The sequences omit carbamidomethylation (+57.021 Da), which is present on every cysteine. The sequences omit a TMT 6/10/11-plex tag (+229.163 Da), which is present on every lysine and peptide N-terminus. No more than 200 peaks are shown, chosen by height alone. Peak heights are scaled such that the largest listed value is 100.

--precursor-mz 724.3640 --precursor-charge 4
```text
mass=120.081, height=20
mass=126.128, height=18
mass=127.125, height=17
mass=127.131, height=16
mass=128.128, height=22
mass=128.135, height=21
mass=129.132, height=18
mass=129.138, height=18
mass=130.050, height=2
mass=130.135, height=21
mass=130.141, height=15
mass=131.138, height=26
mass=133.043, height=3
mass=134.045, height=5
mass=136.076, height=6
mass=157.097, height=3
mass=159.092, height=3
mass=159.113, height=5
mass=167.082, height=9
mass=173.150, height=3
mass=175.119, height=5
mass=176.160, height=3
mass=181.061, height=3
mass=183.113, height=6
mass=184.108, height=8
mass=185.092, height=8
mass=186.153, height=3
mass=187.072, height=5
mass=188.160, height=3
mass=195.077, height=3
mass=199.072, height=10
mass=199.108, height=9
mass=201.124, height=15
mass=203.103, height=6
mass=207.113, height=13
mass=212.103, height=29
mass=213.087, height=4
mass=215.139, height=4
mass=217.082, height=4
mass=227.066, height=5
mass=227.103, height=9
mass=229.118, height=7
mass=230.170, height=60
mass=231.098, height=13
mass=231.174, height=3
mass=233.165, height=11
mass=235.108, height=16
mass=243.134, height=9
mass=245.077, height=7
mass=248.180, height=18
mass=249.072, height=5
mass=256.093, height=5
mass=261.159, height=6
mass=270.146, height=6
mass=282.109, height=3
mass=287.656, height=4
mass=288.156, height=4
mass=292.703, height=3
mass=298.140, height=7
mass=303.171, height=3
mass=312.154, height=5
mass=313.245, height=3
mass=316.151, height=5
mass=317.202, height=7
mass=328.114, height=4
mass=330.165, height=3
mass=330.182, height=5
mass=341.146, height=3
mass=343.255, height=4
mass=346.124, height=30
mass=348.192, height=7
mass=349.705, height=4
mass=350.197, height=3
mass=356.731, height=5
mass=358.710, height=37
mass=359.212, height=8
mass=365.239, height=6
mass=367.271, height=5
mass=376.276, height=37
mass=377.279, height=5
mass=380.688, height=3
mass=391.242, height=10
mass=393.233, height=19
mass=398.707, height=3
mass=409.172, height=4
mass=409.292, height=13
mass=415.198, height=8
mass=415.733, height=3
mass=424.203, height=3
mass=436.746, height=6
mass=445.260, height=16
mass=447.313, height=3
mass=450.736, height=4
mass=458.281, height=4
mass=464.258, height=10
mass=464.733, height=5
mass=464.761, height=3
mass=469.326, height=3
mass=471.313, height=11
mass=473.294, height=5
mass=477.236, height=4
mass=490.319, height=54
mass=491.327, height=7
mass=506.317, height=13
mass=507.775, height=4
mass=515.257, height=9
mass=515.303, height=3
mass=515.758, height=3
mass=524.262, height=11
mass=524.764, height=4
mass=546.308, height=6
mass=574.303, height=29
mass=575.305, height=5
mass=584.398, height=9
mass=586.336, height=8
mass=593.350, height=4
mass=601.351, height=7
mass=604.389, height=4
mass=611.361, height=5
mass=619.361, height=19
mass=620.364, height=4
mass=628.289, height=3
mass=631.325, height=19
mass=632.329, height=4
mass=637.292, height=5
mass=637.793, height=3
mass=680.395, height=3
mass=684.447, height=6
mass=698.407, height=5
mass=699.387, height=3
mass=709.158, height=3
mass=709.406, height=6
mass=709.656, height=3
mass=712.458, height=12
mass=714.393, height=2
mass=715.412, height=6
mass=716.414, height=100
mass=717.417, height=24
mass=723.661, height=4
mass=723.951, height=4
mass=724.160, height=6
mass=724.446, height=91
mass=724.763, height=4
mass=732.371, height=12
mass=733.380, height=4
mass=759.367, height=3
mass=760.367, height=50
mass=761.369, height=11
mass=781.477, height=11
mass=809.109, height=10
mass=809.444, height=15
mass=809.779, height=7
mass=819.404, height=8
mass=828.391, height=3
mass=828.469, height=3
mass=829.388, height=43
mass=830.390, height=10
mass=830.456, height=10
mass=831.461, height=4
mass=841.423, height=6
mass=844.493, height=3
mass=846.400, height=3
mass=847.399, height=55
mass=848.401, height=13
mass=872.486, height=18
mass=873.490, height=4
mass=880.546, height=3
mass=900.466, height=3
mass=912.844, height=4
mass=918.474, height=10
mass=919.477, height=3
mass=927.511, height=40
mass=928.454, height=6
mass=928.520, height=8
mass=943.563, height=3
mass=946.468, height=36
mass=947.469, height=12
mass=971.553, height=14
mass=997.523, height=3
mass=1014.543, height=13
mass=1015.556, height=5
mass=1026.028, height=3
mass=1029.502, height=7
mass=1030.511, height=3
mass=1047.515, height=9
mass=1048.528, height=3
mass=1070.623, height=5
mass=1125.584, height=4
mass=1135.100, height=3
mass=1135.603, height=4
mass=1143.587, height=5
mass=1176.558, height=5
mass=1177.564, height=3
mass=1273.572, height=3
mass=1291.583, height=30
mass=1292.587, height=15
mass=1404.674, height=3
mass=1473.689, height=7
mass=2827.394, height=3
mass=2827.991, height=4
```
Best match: SQEGESVTEDISFLESPNPENK [0.99]
PTMs: only the fixed ones
Calculated mass: 2893.4235 Da
Explained intensity: 71%
Bond coverage: 19 of 21
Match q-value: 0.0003
Protein match: Protein sel-1 homolog 1 (SEL1L, Q9UBV2)
Protein positions: 81-102
Neutral mass: 2893.427 Da
Stretches of unproven order: S12-L14
Explained peaks:
120.081	Imm-F
126.128	tag reporter
127.125	tag reporter
127.131	tag reporter
128.128	tag reporter
128.135	tag reporter
129.132	tag reporter
129.138	tag reporter
130.135	tag reporter
130.141	tag reporter
131.138	tag reporter
157.097	int SP-CO
167.082	int SP-H2O
183.113	int VT-H2O
184.108	int PN-CO
185.092	int SP
187.072	int EG
199.072	int ES-H2O
199.108	int PE-CO
201.124	int VT
203.103	int TE-CO
207.113	int SF-CO
212.103	int PN
213.087	int TE-H2O
215.139	int LE-CO
217.082	int ES
227.066	int ED-H2O
227.103	int PE
229.118	int DI
230.170	whole tag
231.098	int TE
231.174	whole tag M+1
233.165	int FL-CO
235.108	int SF
243.134	int LE
245.077	int ED
261.159	int FL
270.146	int SVT-H2O
288.156	int SVT
298.140	int ESV-H2O
312.154	int VTE-H2O
316.151	int ESV
317.202	b1
328.114	int TED-H2O
330.165	int VTE
330.182	int ISF-H2O
341.146	int NPE
346.124	int TED
348.192	int ISF
349.705	y4-H2O++
350.197	y4-NH3++
358.710	y4++
359.212	y4++ M+1
376.276	y1
377.279	y1 M+1
415.733	y5++
445.260	b2
464.258	y6++
464.761	y6++ M+1
473.294	y2-NH3
477.236	int SFLE
490.319	y2
491.327	y2 M+1
507.775	y7++
546.308	a3
574.303	b3
575.305	b3 M+1
601.351	y3-H2O
619.361	y3
620.364	y3 M+1
631.325	b4
632.329	b4 M+1
698.407	y4-H2O
699.387	y4-NH3
716.414	y4
717.417	y4 M+1
732.371	a5
733.380	a5 M+1
760.367	b5
761.369	b5 M+1
819.404	a6
829.388	b6-H2O
830.390	b6-H2O M+1
830.456	y5
831.461	y5 M+1
847.399	b6
848.401	b6 M+1
918.474	a7
919.477	a7 M+1
927.511	y6
928.454	b7-H2O
928.520	y6 M+1
946.468	b7
947.469	b7 M+1
997.523	y7-NH3
1014.543	y7
1029.502	b8-H2O
1030.511	b8-H2O M+1
1047.515	b8
1125.584	y8-H2O
1143.587	y8
1176.558	b9
1177.564	b9 M+1
1273.572	b10-H2O
1291.583	b10
1292.587	b10 M+1
1404.674	b11
1473.689	b12-H2O

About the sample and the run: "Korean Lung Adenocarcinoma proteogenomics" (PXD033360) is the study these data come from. The origin of the sample is Homo sapiens. Recorded for this sample: material: lung tissue; clinical group: never-smoker lung adenocarcinoma without EGFR or ALK alteration; extract: tryptic peptides, high-pH reversed-phase fraction, global proteome; fraction: 8. Proteins were digested with trypsin. Precursors were fragmented using HCD; instrument: Q Exactive.